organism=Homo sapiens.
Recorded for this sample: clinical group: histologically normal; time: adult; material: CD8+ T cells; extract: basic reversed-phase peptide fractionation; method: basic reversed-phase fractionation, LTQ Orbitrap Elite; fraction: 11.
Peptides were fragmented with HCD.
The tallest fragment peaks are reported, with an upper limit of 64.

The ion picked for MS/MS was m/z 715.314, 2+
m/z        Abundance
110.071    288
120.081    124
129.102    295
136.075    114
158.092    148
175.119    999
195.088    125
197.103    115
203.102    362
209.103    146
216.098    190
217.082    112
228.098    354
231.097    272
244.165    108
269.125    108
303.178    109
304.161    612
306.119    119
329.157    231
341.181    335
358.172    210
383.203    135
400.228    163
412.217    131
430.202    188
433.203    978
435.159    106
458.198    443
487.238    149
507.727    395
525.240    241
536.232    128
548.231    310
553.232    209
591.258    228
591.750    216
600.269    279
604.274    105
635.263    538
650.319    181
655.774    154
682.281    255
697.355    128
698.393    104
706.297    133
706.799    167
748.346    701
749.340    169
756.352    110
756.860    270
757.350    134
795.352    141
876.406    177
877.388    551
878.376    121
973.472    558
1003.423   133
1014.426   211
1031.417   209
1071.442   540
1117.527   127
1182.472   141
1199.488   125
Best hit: TEQGHELSN(+0.98)EER
Chance of being right: 99%
Other possibilities: none close
Formula: C56H88N18O26; Cleavages seen: 10 of 11; Source protein: 14-3-3 protein beta/alpha (YWHAB, P31946); Location: 32-43; Species: Homo sapiens
Explained peaks: 110.071 [H immonium], 158.092 [y(1)-NH3], 175.119 [y(1)], 195.088 [GH internal], 203.102 [a(2)], 231.097 [b(2)], 304.161 [y(2)], 433.203 [y(3)], 507.727 [y(8) 2+], 525.240 [a(5)], 536.232 [y(9) 2+], 548.231 [y(4)], 553.232 [b(5)], 591.258 [y(10)-H2O 2+], 591.750 [y(10)-NH3 2+], 600.269 [y(10) 2+], 635.263 [y(5)], 682.281 [b(6)], 706.799 [p-NH3 2+], 748.346 [y(6)], 877.388 [y(7)]